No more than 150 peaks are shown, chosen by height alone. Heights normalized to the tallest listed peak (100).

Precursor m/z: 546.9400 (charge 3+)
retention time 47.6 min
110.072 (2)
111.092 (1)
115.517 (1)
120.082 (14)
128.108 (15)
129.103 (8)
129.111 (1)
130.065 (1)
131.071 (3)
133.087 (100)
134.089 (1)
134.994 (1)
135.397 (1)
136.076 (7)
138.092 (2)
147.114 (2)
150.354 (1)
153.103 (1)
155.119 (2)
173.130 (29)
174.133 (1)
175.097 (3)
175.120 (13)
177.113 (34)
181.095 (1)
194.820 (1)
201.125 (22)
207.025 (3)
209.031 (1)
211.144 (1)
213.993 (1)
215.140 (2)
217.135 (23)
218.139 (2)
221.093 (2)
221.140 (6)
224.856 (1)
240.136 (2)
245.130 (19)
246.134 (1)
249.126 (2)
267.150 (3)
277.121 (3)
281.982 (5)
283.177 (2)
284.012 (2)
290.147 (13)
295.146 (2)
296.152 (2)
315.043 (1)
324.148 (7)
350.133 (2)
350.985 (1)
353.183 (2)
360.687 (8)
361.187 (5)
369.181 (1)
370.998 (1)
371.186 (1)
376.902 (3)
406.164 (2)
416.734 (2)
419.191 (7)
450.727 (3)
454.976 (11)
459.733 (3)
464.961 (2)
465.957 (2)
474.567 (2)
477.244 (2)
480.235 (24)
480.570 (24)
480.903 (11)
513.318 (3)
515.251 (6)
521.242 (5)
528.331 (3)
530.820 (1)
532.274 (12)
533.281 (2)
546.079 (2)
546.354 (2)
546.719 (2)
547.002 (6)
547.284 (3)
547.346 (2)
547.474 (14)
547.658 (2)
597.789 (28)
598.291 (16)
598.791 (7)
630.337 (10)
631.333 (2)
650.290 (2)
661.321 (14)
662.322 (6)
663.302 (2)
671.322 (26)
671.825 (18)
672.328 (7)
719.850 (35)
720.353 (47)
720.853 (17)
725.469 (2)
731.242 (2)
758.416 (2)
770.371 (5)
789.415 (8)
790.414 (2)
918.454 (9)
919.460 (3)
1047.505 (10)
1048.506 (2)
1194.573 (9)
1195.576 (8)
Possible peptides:
#1 VTPFFEEKEIEDR, 90%
Mods: none
Monoisotopic mass: 1637.7937 Da
Error: +2.7 ppm
Share of listed intensity explained: 55%
Backbone bonds with an ion: 12 of 12
Taxon: Homo sapiens
Neutral mass: 1637.798 Da
Order taken from the database: none
Labelled peaks: 120.082 -> imm(F), 173.130 -> a2, 174.133 -> a2 M+1, 175.120 -> y1, 201.125 -> b2, 290.147 -> y2, 406.164 -> int. FEE, 419.191 -> y3, 450.727 -> y7-18(2+), 459.733 -> y7(2+), 480.235 -> y11(3+), 480.570 -> y11(3+) M+1, 480.903 -> y11(3+) M+2, 515.251 -> y4-17, 521.242 -> int. PFFE, 532.274 -> y4, 533.281 -> y4 M+1, 597.789 -> y9(2+), 598.291 -> y9(2+) M+1, 598.791 -> y9(2+) M+2, 650.290 -> int. PFFEE, 661.321 -> y5, 662.322 -> y5 M+1, 671.322 -> y10(2+), 671.825 -> y10(2+) M+1, 672.328 -> y10(2+) M+2, 719.850 -> y11(2+), 720.353 -> y11(2+) M+1, 720.853 -> y11(2+) M+2, 770.371 -> y12(2+), 789.415 -> y6, 790.414 -> y6 M+1, 918.454 -> y7, 919.460 -> y7 M+1, 1047.505 -> y8, 1048.506 -> y8 M+1, 1194.573 -> y9, 1195.576 -> y9 M+1

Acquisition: In terms of species, the sample is from Homo sapiens. Ions fragmented via HCD.